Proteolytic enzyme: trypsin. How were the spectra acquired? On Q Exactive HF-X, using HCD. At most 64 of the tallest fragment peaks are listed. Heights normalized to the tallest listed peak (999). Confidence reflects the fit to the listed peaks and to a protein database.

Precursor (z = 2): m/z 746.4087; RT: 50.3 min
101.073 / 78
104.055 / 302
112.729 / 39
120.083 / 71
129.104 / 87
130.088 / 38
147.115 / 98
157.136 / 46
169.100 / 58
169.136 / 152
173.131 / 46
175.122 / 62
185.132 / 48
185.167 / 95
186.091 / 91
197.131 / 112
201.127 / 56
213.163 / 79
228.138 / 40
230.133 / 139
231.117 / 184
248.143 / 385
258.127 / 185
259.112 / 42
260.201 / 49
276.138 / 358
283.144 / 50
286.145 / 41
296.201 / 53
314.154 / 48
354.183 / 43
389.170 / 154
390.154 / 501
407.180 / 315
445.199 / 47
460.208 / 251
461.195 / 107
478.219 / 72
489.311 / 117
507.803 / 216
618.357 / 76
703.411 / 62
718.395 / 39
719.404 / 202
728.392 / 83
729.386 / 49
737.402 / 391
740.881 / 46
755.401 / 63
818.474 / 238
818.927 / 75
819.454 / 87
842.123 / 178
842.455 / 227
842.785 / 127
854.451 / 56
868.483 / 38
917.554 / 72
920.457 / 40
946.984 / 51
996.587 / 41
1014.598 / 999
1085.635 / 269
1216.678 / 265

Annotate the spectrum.
y10 = 1014.598, b3-NH3 = 390.154, prec-H2O^2 = 737.402, a2 = 248.143, b2 = 276.138, b3 = 407.180, imm M = 104.055, y11 = 1085.635, y12 = 1216.678, b4-H2O = 460.208, y8 = 818.474, y10^2 = 507.803, y7 = 719.404, b2-H2O = 258.127, b3-H2O = 389.170, int. PV-CO = 169.136, y5 = 489.311, int. PV = 197.131, b4-NH3 = 461.195, y1 = 147.115, y1-H2O = 129.104, a1 = 101.073, y6 = 618.357, b4 = 478.219, imm F = 120.083, b7-H2O = 755.401, int. AP = 169.100, int. VT = 201.127, int. PVV = 296.201, y2 = 260.201, int. AL = 185.132, int. AL-CO = 157.136, int. VT-CO = 173.131, b2-NH3 = 259.112, y10-H2O = 996.587, y1-NH3 = 130.088

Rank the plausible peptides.
QFMAPVVTEGTALK - 0.99

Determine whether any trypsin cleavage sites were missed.
The peptide contains none.

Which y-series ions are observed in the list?
y1, y2, y5, y6, y7, y8, y10, y11 and y12.

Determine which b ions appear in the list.
b2, b3 and b4.

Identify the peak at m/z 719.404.
You are looking at y7 at m/z 719.404, which corresponds to the last 7 residues (TEGTALK), charge 1+.